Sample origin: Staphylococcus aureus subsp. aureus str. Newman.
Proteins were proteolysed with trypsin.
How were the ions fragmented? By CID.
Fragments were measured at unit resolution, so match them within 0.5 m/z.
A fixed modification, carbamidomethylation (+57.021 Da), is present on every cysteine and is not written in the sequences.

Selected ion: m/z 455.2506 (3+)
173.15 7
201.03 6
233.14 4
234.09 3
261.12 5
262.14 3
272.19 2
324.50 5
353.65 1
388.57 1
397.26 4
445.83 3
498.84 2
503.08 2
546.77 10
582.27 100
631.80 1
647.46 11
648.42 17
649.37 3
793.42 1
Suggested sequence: TVAWISGVEHVR(+10.01), 0.99
Modified residues: a heavy SILAC label on R12; Chemical formula: C55[13C]6H96N14[15N]4O17; Calculated monoisotopic mass: 1362.7284 Da; Precursor error: +1.2 ppm; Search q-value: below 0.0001; Organism: Staphylococcus aureus; Observed mass: 1362.730 Da; Residues whose order the peaks leave open: T1-V2, W4-I5, S6-R12
Fragment matches: 173.15 -> a2 | 201.03 -> b2 | 272.19 -> b3 | 397.26 -> y7++ | 546.77 -> y9++ | 582.27 -> y10++ | 793.42 -> y7